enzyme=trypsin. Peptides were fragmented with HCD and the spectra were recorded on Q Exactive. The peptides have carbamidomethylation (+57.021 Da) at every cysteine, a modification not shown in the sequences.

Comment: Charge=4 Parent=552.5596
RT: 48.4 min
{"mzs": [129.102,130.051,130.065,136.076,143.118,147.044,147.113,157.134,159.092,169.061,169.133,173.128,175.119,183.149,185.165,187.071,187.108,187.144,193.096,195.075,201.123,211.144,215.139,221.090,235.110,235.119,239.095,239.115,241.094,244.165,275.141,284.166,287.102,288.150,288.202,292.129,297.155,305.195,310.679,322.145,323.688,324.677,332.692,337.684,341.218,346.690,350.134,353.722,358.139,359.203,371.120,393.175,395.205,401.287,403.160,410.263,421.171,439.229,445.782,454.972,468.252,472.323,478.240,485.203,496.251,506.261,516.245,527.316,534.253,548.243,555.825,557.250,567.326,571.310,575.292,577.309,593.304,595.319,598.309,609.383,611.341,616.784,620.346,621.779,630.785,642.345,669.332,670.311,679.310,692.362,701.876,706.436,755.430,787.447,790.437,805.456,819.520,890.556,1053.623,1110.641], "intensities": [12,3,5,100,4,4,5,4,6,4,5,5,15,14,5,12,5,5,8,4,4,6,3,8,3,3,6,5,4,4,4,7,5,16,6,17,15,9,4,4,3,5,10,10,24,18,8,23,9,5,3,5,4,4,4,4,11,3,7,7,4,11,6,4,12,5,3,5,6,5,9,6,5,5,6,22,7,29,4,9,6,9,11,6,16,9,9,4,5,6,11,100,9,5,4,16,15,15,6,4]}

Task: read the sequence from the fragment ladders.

Given a precursor m/z of 552.5596 and a charge of 4+, the neutral mass equals 2206.209 Da.

y series, read from the C-terminus, starting from water plus a proton (19.018):
y1 175.119: +156.101 = R
y2 288.202: +113.083 = L/I
y3 401.287: +113.085 = L/I
y4 472.323: +71.036 = A
y5 609.383: +137.060 = H
y6 706.436: +97.053 = P
y7 819.520: +113.084 = L/I
y8 890.556: +71.036 = A
y9 1053.623: +163.067 = Y
y10 1110.641: +57.018 = G
Between the last y ion and the whole peptide (MH+): 1096.58 = an open gap

b series | from N-terminus | start H+ (1.007):
b ion 395.205: +394.198 = an open gap
b ion 496.251: +101.046 = T
b ion 595.319: +99.068 = V
b ion 805.456: +210.137 = a gap consistent with L/I + P

The complement of y 1110.641 lies 292.13 from b 805.456: an open gap

Reading, N- to C-terminus: {394.198}TV{210.137}{292.13}GYALPHALLR (unresolved stretches are given as masses). Leu and Ile weigh the same, so both are written L.

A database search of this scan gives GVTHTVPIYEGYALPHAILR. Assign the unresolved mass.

394.198 = GVTH (calculated 394.196)
210.137 = PI (calculated 210.137)
292.13 = YE (calculated 292.106)
Its calculated mass is 2206.190 Da, and the precursor gives 2206.209.

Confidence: 99%
Labelled peaks: 129.10 = a2, 136.08 = Y immonium, 169.06 = int(EG-H2O), 173.13 = int(VT-CO), 175.12 = y1, 183.15 = int(PI-CO), 187.07 = int(EG), 193.10 = int(GY-CO), 201.12 = int(VT), 211.14 = int(PI), 221.09 = int(GY), 235.11 = int(YA), 235.12 = int(PH), 239.12 = int(TH), 288.20 = y2, 292.13 = int(GYA), 305.20 = y5 2+, 337.68 = b7-H2O 2+, 346.69 = b7 2+, 350.13 = int(YEG), 353.72 = y6 2+, 395.21 = b4, 401.29 = y3, 410.26 = y7 2+, 421.17 = int(EGYA), 439.23 = int(VTHT), 445.78 = y8 2+, 468.25 = y12 3+, 472.32 = y4, 478.24 = b5-H2O, 496.25 = b5, 527.32 = y9 2+, 555.83 = y10 2+, 567.33 = a6, 577.31 = b6-H2O, 595.32 = b6, 609.38 = y5, 611.34 = y11-H2O 2+, 620.35 = y11 2+, 701.88 = y12 2+, 706.44 = y6, 787.45 = b8-H2O, 805.46 = b8, 819.52 = y7, 890.56 = y8, 1053.62 = y9, 1110.64 = y10